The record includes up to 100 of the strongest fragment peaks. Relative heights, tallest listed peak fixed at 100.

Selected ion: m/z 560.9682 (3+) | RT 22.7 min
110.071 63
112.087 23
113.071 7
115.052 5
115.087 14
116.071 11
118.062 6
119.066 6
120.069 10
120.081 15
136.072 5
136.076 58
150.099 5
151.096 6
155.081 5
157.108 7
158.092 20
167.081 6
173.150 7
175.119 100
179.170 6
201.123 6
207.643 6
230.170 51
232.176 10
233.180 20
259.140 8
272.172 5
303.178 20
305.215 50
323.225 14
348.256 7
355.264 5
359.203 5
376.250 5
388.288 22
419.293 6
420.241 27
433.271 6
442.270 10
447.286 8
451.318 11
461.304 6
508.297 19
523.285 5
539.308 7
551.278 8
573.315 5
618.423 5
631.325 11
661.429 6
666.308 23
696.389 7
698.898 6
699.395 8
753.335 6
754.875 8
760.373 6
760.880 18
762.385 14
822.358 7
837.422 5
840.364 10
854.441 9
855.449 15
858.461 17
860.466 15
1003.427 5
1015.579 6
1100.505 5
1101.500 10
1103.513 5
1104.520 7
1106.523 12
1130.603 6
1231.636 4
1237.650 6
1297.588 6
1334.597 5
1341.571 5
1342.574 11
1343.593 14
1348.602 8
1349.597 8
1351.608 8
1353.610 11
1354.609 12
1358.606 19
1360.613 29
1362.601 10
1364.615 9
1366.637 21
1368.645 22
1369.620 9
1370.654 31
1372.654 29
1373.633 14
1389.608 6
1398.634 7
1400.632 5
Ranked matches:
1. (tmtpro)-DMDSSYAK(tmtpro)R (prob. 99%)
Modifications: a TMTpro tag on the N-terminus and a TMTpro tag on K8
Chemical formula: C59[13C]14H119N15[15N]4O23S
Calculated mass: 1679.8798 Da
Precursor error: +1.8 ppm
Share of listed intensity explained: 31%
Backbone bonds with an ion: 7 of 8
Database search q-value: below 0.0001
Protein's organism: Homo sapiens
Fragment annotation:
175.119	y1
136.076	immonium Y
305.215	whole tag
420.241	b1
112.087	immonium R-NH3
666.308	b3
158.092	y1-NH3
508.297	y6++
631.325	y8++
840.364	b5
551.278	b2
157.108	y1-H2O
822.358	b5-H2O
1130.603	y7
1015.579	y6
753.335	b4
661.429	y3-NH3
1003.427	b6
523.285	a2

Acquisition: The sample comes from Homo sapiens. Sample conditions: strain: LNCaP; material: nuclear lysate. Digested with trypsin. Instrument used: Orbitrap Exploris 480. Fragmentation used: HCD.